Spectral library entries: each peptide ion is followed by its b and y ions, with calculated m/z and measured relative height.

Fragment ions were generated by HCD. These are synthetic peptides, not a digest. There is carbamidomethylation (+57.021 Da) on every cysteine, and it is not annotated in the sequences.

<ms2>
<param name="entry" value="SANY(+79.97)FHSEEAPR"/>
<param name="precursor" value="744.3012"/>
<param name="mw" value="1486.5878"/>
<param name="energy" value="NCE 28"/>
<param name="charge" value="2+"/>
<moz>159.0764 175.1190 272.1717 273.1194 343.2088 472.2514 486.7303 516.1490 601.2940 608.2452 657.2454 663.2174 665.2666 688.3260 700.7852 800.2763 825.3849 887.3083 972.4534 1016.3510 1145.3936 1215.4830 1216.4307 1329.5260</moz>
<int>8 9 37 13 32 24 3 57 24 33 4 14 99 97 20 39 100 12 74 12 22 17 22 11</int>
<assignment>"b2+" "y1+" "y2+" "b3+" "y3+" "y4+" "y8++" "b4+" "y5+" "y9++" "b11++" "b5+" "y10++" "y6+" "y11++" "b6+" "y7+" "b7+" "y8+" "b8+" "b9+" "y9+" "b10+" "y10+"</assignment>
</ms2>

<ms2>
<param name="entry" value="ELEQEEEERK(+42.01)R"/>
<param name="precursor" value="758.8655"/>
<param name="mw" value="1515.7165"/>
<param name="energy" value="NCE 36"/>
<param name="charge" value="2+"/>
<moz>175.1190 243.1339 345.2245 380.2090 444.7303 501.3256 573.2809 637.8022 694.3442</moz>
<int>68 69 26 16 22 26 67 20 100</int>
<assignment>"y1+" "b2+" "y2+" "y5++" "y6++" "y3+" "y8++" "y9++" "y10++"</assignment>
</ms2>

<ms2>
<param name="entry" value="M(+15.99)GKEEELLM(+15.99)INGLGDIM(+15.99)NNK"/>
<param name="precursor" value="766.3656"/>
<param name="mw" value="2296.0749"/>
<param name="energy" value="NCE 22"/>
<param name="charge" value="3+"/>
<moz>147.1128 473.7311 522.2341 546.2611 547.2488 602.8032 603.7909 635.3181 660.8123 676.3209 689.3231 720.2869 732.8629 745.8651 750.3451 774.3759 807.3665 831.8893 833.3710 888.4313 920.4506 946.4550 961.9490 977.4720 1091.5150 1093.4904 1204.5990 1206.5745</moz>
<int>4 17 13 13 91 17 26 9 30 17 43 4 9 30 17 13 100 9 22 9 13 26 4 39 39 26 13 9</int>
<assignment>"y1+" "b8++" "y4+" "y10++" "b9++" "y11++" "b10++" "y5+" "b11++" "y12++" "b12++" "b6+" "y13++" "b13++" "y6+" "b14++" "y7+" "b15++" "b7+" "b16++" "y8+" "b8+" "b17++" "y9+" "y10+" "b9+" "y11+" "b10+"</assignment>
</ms2>

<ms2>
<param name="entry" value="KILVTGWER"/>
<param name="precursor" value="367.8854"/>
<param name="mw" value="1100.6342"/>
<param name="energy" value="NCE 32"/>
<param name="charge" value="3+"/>
<moz>175.1190 242.1863 245.6241 304.1616 355.2704 454.3388 490.2408 547.2623 648.3100</moz>
<int>76 8 2 71 44 21 44 100 26</int>
<assignment>"y1+" "b2+" "y3++" "y2+" "b3+" "b4+" "y3+" "y4+" "y5+"</assignment>
</ms2>

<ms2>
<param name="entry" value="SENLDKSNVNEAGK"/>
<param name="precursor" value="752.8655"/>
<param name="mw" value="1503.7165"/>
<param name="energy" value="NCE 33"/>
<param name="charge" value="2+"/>
<moz>147.1128 204.1343 217.0819 275.1714 331.1248 404.2140 444.2089 444.7065 473.7513 494.2407 518.2569 531.2647 551.2622 559.2358 587.8068 615.7835 617.3253 644.8282 679.8127 687.3308 709.3495 731.3682 774.3629 818.4003 888.4058 946.4952 987.4742 1061.5222 1101.5171 1174.6062 1230.5597 1288.6492 1301.5968 1358.6183</moz>
<int>31 93 71 85 100 24 24 2 8 2 52 14 7 28 17 11 18 82 2 8 10 25 15 94 15 58 22 85 9 20 12 13 12 5</int>
<assignment>"y1+" "y2+" "b2+" "y3+" "b3+" "y4+" "b4+" "b8++" "y9++" "b9++" "y5+" "y10++" "b10++" "b5+" "y11++" "b11++" "y6+" "y12++" "b13++" "b6+" "y13++" "y7+" "b7+" "y8+" "b8+" "y9+" "b9+" "y10+" "b10+" "y11+" "b11+" "y12+" "b12+" "b13+"</assignment>
</ms2>

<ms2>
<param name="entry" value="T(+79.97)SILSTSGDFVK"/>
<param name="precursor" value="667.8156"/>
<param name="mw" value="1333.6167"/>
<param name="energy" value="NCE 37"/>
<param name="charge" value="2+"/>
<moz>147.1128 246.1812 269.0533 382.1374 393.2496 508.2766 565.2980 652.3301 753.3777 840.4098 953.4938 1066.5779 1153.6100</moz>
<int>31 18 4 20 28 7 14 25 30 100 92 5 17</int>
<assignment>"y1+" "y2+" "b2+" "b3+" "y3+" "y4+" "y5+" "y6+" "y7+" "y8+" "y9+" "y10+" "y11+"</assignment>
</ms2>

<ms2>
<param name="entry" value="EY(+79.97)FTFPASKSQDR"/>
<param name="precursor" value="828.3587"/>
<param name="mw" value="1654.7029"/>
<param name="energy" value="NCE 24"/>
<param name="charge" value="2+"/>
<moz>175.1190 373.0795 505.2365 520.1479 568.7884 621.1956 633.3315 642.3226 720.3635 763.8374 768.2640 888.4534 1035.5217 1136.5695 1283.6378 1481.5985</moz>
<int>8 3 7 8 2 9 5 15 6 6 13 100 16 10 2 6</int>
<assignment>"y1+" "b2+" "y4+" "b3+" "y10++" "b4+" "y5+" "y11++" "y6+" "y12++" "b5+" "y8+" "y9+" "y10+" "y11+" "b12+"</assignment>
</ms2>

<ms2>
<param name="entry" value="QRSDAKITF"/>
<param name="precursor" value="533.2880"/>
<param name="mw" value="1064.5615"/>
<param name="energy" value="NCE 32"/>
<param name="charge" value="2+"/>
<moz>166.0863 267.1339 285.1670 343.6826 372.1990 380.2180 400.2247 450.7485 487.2259 508.3130 558.2631 579.3501 686.3580 799.4421 900.4897</moz>
<int>32 83 4 15 2 8 46 37 31 1 37 4 100 46 2</int>
<assignment>"y1+" "y2+" "b2+" "b6++" "b3+" "y3+" "b7++" "b8++" "b4+" "y4+" "b5+" "y5+" "b6+" "b7+" "b8+"</assignment>
</ms2>